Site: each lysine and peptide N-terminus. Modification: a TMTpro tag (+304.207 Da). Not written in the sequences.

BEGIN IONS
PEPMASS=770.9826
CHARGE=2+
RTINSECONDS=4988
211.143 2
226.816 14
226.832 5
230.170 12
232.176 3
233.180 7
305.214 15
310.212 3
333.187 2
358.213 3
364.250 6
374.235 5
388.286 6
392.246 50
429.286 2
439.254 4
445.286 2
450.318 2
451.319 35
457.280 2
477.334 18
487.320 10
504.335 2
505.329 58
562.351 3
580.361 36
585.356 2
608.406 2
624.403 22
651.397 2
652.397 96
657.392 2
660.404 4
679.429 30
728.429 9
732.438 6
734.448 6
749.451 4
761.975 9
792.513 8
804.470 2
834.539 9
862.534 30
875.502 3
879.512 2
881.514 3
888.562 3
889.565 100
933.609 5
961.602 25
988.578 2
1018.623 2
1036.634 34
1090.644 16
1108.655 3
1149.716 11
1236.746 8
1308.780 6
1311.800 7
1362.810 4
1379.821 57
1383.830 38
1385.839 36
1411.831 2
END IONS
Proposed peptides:
#1 SIFPLVEK - 99%
Chemical formula: C61[13C]14H123N11[15N]4O18
Error: -1.0 ppm
Bonds covered: 7 of 7
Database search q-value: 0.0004
Peak identities:
m/z 211.14: PL internal
m/z 305.21: cleaved tag
m/z 310.21: PLV internal
m/z 358.21: IFP internal
m/z 364.25: a1
m/z 392.25: b1
m/z 439.25: PLVE internal
m/z 445.29: y5^2
m/z 451.32: y1
m/z 457.28: FPLV internal
m/z 477.33: a2
m/z 487.32: b2-18
m/z 505.33: b2
m/z 562.35: y2-18
m/z 580.36: y2
m/z 624.40: a3
m/z 652.40: b3
m/z 679.43: y3
m/z 749.45: b4
m/z 761.98: precursor-18^2
m/z 792.51: y4
m/z 834.54: a5
m/z 862.53: b5
m/z 889.57: y5
m/z 933.61: a6
m/z 961.60: b6
m/z 1018.62: y6-18
m/z 1036.63: y6
m/z 1090.64: b7
m/z 1149.72: y7

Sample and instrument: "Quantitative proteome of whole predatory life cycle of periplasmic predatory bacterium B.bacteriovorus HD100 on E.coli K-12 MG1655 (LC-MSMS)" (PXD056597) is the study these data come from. Organism(s): Bdellovibrio bacteriovorus HD100. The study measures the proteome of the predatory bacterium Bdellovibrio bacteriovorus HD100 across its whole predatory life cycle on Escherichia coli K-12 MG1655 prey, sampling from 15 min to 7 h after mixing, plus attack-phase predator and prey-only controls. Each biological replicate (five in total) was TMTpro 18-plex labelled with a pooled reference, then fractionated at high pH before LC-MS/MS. The sample: strain: HD100 and K-12 MG1655; material: cell pellet; genotype: wild type; medium: Ca/HEPES buffer. Cleaved with trypsin. Data were collected on Orbitrap Fusion Lumos.